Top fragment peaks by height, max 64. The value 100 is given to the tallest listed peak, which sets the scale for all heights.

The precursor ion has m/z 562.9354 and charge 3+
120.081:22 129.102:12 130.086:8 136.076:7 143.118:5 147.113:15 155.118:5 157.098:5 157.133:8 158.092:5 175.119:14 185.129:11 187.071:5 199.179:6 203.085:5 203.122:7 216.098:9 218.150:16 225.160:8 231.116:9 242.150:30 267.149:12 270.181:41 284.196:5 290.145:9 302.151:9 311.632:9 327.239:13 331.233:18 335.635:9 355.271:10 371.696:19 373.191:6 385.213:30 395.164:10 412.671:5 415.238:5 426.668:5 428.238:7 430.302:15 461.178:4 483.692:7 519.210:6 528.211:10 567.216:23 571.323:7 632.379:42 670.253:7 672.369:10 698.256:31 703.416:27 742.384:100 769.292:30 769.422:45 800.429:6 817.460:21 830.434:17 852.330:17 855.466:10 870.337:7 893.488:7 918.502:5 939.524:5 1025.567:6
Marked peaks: 147.113 = y1 | 218.150 = y2 | 331.233 = y3 | 430.302 = y4 | 632.379 = y6 | 703.416 = y7 | 817.460 = y8 | 918.502 = y9 | 187.071 = b2 | 395.164 = b4 | 567.216 = b6 | 698.256 = b7 | 769.292 = b8 | 870.337 = b9 | 528.211 = b11^2+ | 129.102 = y1-H2O | 130.086 = y1-NH3 | 800.429 = y8-NH3 | 852.330 = b9-H2O | 426.668 = b9-H2O^2+ | 483.692 = b10-H2O^2+ | 519.210 = b11-H2O^2+ | 284.196 = int VLA | 302.151 = int AMV | 373.191 = int AAMV | 415.238 = int AMVL
Possible peptides: {"DAAHGDMATNAAMVLAK": "very high"}
Molecular formula: C69H115N21O24S2
Theoretical neutral mass: 1685.7865 Da
Error: -1.3 ppm
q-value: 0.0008
Protein's organism: Paracoccus denitrificans
Residues whose order the peaks leave open: D1-A2, A3-H4, G5-D6, A12-M13

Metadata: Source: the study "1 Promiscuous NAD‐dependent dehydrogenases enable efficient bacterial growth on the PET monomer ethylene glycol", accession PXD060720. Origin (species): Paracoccus denitrificans SD1. Conditions of this sample: material: cells. The digestion used trypsin. Spectra were recorded on Orbitrap Exploris 480 using HCD fragmentation.